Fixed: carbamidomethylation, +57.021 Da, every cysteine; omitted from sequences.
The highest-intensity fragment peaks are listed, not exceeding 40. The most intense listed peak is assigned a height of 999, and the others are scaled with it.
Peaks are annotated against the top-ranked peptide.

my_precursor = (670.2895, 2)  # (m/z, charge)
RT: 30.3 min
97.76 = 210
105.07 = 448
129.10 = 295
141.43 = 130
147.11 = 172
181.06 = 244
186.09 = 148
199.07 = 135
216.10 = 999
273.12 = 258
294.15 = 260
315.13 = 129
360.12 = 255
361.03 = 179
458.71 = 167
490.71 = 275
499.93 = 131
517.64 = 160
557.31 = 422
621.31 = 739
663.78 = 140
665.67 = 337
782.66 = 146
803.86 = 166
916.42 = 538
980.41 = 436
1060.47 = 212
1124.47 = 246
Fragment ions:
m/z 129.10: y1-H2O
m/z 147.11: y1
m/z 186.09: int(QG)
m/z 199.07: b2-NH3
m/z 216.10: b2
m/z 273.12: b3
m/z 294.15: y2
m/z 490.71: y8 2+
m/z 557.31: y5-CH4SO
m/z 621.31: y5
m/z 916.42: y8-CH4SO
m/z 1124.47: y10
Likeliest peptide: SQGSPM[Oxidation]DPMVM[Oxidation]K - 90%; else SQGSPM[Oxidation]DPM[Oxidation]VMK - 5%
The peaks do not settle the modification site.
Modifications: oxidation on M6 and oxidation on M11
Molecular formula: C53H90N14O20S3
Monoisotopic mass: 1338.5618 Da
Precursor error: +2.0 ppm
Matched intensity: 56%
Bonds covered: 6 of 11
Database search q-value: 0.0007
Residues whose order the peaks leave open: S1-Q2, P5-D7, P8-V10

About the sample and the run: Species sampled: Homo sapiens. The sample: material: primary CD4 T cells; extract: anti-PKCθ immunoprecipitation. Proteins were digested with trypsin.